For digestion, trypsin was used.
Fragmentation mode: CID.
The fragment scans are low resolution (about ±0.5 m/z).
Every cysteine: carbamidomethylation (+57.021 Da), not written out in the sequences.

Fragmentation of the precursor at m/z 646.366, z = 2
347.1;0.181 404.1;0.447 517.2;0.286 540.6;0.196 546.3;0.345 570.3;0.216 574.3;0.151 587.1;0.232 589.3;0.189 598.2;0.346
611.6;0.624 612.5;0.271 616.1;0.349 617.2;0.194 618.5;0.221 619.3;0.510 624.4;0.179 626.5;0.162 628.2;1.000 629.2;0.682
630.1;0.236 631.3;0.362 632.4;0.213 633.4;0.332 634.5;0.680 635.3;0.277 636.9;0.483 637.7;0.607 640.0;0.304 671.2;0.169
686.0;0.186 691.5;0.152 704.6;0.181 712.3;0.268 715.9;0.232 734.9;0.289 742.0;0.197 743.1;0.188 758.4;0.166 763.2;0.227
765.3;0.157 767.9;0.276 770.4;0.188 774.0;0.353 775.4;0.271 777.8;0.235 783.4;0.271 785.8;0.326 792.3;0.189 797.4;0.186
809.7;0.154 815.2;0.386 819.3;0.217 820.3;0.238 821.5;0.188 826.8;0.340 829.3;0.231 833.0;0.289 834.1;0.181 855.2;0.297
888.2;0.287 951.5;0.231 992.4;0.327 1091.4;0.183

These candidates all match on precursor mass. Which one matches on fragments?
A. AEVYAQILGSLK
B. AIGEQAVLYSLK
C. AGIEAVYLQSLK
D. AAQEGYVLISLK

Candidate A: AEVYAQILGSLK.

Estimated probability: 99%
Annotation: y3 347.1; y4 404.1; y5 517.2; y10^2 546.3; precursor-H2O^2 636.9; y7 758.4; b7 775.4; y8 829.3; b8 888.2; y9 992.4; y10 1091.4